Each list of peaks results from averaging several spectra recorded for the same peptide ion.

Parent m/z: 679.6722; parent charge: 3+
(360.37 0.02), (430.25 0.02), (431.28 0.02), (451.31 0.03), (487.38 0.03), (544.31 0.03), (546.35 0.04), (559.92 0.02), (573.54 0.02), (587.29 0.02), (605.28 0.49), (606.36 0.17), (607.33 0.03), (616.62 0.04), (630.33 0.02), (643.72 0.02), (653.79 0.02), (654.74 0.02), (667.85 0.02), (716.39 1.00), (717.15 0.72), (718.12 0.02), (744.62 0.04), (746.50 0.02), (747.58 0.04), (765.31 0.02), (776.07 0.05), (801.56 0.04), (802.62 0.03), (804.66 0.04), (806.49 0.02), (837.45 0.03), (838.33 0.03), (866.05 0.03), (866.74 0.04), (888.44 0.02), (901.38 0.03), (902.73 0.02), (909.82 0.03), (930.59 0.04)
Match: [iTRAQ8plex]-ADYFPYGIDFGGPTGR
Confidence: strong
Mods: an iTRAQ 8-plex tag on the N-terminus
Elemental formula: C88[13C]7H133N22[15N]O27
Matched intensity: 11%
Cleavages seen: 5 of 15
Residues the ladder does not order: A1-F4, P5-I8, D9-F10, P13-R16
Assignments: y(4) = 430.25 | y(5) = 487.38 | y(6) = 544.31 | b(8)²⁺ = 616.62 | b(10)²⁺ = 747.58 | b(11)²⁺ = 776.07 | b(4) = 801.56 | b(4) iso1 = 802.62 | b(12)²⁺ = 804.66 | y(8) = 806.49

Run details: Material from Arabidopsis thaliana was analysed. Precursor fragmentation: CID. Fragment m/z values are accurate only to about 0.5.